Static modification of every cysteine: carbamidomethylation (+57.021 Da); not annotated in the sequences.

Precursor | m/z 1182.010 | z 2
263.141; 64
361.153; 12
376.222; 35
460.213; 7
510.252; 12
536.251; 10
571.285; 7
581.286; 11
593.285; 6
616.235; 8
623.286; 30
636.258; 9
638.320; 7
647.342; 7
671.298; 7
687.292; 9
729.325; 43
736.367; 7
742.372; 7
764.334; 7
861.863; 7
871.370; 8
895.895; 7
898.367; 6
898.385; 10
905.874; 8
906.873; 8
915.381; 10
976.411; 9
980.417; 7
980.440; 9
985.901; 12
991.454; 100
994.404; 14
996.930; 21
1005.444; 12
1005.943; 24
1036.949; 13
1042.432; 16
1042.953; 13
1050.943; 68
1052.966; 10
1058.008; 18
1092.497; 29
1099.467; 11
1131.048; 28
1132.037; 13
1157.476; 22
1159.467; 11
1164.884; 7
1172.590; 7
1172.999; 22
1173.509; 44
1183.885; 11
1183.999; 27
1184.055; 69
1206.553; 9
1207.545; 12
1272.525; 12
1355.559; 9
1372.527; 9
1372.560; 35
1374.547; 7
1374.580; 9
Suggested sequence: IHCVADSDCVNTPGDVSCLPF (confident)
Elemental formula: C98H151N27O35S3
Monoisotopic mass: 2362.0028 Da
Matched intensity: 54%
Bonds covered: 11 of 20
Precursor neutral mass: 2362.005 Da
Specificity: one end was not made by the enzyme
Peak labels:
y(2): 263.14
y(3): 376.22
y(4): 536.25
y(5): 623.29
y(9): 991.45
y(10): 1092.50
y(11): 1206.55
b(4): 510.25
b(5): 581.29
b(8): 898.37
b(10): 1157.48
b(11)++: 636.26
b(12): 1372.56
b(18)++: 994.40
b(19)++: 1050.94
b(20)++: 1099.47
b(12)-NH3: 1355.56
b(16)-H2O++: 861.86
b(17)-NH3++: 905.87
b(18)-NH3++: 985.90
b(19)-NH3++: 1042.43
precursor-H2O++: 1173.00
precursor-NH3++: 1173.51
int SCL: 361.15
int PGDVSC: 616.24

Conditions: The sample analysed here came from Adineta vaga. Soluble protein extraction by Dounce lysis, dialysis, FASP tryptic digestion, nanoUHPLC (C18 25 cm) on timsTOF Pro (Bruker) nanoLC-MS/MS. Sample conditions: material: whole animal soluble protein extract. Proteins were proteolysed with trypsin. Data were collected on timsTOF Pro.